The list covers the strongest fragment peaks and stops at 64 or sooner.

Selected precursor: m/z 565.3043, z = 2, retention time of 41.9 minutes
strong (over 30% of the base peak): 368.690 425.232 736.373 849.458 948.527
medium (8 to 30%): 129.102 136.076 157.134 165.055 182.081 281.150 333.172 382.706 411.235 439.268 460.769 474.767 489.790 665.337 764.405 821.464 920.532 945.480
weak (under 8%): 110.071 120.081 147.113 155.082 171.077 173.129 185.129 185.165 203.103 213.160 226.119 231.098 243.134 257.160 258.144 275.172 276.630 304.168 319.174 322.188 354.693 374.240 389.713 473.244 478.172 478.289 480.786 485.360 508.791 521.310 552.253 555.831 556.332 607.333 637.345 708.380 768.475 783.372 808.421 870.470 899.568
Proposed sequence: AIHREELVY [very high]
Formula: C51H80N14O15
Order not shown by the fragments: A1-I2
Fragment matches: b7 (849.458), b7++ (425.232), b6 (736.373), b6++ (368.690), b8 (948.527), y1 (182.081), y7 (945.480), a8 (920.532), a2 (157.134), imm(Y) (136.076), y2 (281.150), b8++ (474.767), a7 (821.464), y6 (808.421), y7++ (473.244), a6 (708.380), b2 (185.129), int(HREE) (552.253), b3 (322.188), imm(H) (110.071), int(LV) (213.160), b5 (607.333), b4 (478.289), int(LV-CO) (185.165), b5++ (304.168), int(EL) (243.134)

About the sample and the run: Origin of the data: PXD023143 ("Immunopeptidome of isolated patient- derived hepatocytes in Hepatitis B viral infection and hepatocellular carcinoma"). The sample originates from Homo sapiens. Recorded for this sample: extract: HLA-I bound peptides (immunoprecipitation). Peptides analyzed as is, no protease digest. Recorded with HCD fragmentation (instrument: Orbitrap Fusion Lumos).